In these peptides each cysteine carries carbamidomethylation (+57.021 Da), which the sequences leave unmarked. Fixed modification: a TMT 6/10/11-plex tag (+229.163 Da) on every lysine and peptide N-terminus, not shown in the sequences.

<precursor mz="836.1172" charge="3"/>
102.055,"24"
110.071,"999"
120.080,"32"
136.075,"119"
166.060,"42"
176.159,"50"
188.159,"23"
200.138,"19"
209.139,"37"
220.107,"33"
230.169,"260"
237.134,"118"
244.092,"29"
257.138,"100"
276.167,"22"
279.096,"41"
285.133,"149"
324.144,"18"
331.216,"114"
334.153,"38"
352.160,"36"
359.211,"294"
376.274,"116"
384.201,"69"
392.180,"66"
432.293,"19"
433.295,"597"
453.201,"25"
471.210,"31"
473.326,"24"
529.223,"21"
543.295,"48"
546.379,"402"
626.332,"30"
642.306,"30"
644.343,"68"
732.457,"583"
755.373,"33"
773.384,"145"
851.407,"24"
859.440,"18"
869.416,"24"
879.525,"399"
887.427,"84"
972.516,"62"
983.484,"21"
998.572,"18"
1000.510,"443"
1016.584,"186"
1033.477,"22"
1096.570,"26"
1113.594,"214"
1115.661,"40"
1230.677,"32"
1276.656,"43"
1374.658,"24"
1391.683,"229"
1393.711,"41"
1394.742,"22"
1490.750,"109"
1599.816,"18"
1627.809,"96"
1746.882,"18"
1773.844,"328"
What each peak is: 376.274 is y1 | 433.295 is y2 | 546.379 is y3 | 732.457 is y4 | 879.525 is y5 | 1016.584 is y6 | 1115.661 is y7 | 1230.677 is y8 | 359.211 is b1 | 543.295 is b3 | 644.343 is b4 | 773.384 is b5 | 887.427 is b6 | 1000.510 is b7 | 1113.594 is b8 | 1276.656 is b9 | 1391.683 is b10 | 1490.750 is b11 | 1627.809 is b12 | 626.332 is b4-H2O | 755.373 is b5-H2O | 869.416 is b6-H2O | 983.484 is b7-NH3 | 1096.570 is b8-NH3 | 1374.658 is b10-NH3 | 331.216 is a1 | 972.516 is a7 | 1599.816 is a12 | 209.139 is VH-CO internal | 237.134 is VH internal | 244.092 is EN internal | 257.138 is HF-CO internal | 279.096 is YD internal | 285.133 is HF internal | 334.153 is FW internal | 352.160 is DVH internal | 384.201 is VHF internal | 392.180 is LYD internal | 471.210 is HFW internal | 529.223 is PSTEN internal | 642.306 is PSTENL internal | 102.055 is immonium E | 110.071 is immonium H | 120.080 is immonium F | 136.075 is immonium Y | 230.169 is whole tag
Interpretation: EPSTENLLYDVHFWIGK (confident, 99%)
Mods: only the fixed ones | Chemical formula: C112[13C]8H178N24[15N]2O32 | Monoisotopic mass: 2505.3310 Da | Precursor mass error: -0.5 ppm | Explained intensity: 90% | Cleavages seen: 15 of 16 | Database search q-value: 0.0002 | Protein's organism: Nematostella vectensis | Precursor neutral mass: 2505.330 Da | Residues whose order the peaks leave open: P2-S3

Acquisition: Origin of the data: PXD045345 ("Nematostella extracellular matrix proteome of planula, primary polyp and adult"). Sample source (organism): Nematostella vectensis. Mesoglea decellularized with N-lauryl-sarcosinate and water washes; proteins solubilized in 1 M DTT at 90 °C, TCA precipitated, SP3 trypsin digestion, TMT10plex labelling pooled as TMT9plex, offline high pH RP fractionation, LC-MS/MS on Q Exactive. Recorded for this sample: material: decellularized mesoglea (extracellular matrix). Protein digestion was performed with trypsin. Acquisition instrument: Q Exactive.